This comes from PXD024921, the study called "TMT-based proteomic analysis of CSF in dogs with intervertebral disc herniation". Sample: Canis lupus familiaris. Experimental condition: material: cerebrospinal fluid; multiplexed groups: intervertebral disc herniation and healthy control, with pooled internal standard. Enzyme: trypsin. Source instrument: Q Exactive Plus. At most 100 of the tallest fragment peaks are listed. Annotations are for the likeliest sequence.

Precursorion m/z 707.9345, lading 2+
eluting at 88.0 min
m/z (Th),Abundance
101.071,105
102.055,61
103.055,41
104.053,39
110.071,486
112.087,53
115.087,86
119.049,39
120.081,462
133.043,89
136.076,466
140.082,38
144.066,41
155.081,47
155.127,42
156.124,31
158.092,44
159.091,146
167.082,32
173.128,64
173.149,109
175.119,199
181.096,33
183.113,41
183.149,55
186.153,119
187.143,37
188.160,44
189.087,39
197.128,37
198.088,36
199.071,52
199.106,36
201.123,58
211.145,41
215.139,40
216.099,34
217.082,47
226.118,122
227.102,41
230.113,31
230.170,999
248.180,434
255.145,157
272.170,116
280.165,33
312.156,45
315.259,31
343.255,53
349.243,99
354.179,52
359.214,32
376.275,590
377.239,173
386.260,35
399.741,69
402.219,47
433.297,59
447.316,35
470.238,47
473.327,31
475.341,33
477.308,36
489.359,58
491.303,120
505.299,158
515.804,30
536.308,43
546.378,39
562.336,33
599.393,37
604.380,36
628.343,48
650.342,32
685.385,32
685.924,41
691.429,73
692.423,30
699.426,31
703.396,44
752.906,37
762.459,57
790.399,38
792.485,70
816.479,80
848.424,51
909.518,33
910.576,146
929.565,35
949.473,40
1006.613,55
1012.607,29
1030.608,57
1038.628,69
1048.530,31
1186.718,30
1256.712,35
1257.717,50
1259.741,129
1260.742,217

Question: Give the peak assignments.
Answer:
mz,ion
175.12,y(1)+ +R
272.17,y(2)+ +P
599.39,y(5)+ +LTL
910.58,y(8)+ +PTL
1038.63,y(9)+ +Q
377.24,b(1)+ +(+229.16)-F
505.30,b(2)+ +Q
703.40,b(4)+ +PT
816.48,b(5)+ +L
929.57,b(6)+ +L
1030.61,b(7)+ +T
158.09,y(1)-NH3+
255.15,y(2)-NH3+
685.39,b(4)-H2O+
1012.61,b(7)-H2O+
349.24,a(1)+
477.31,a(2)+
699.43,parent-NH3++
101.07,imm(Q)
112.09,imm(R-NH3)
120.08,imm(F)
230.17,intact tag

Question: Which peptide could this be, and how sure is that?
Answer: (+229.16)-FQPTLLTLPR, probability 99%

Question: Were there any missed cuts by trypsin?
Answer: There are none.

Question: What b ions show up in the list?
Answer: b1, b2, b4, b5, b6 and b7.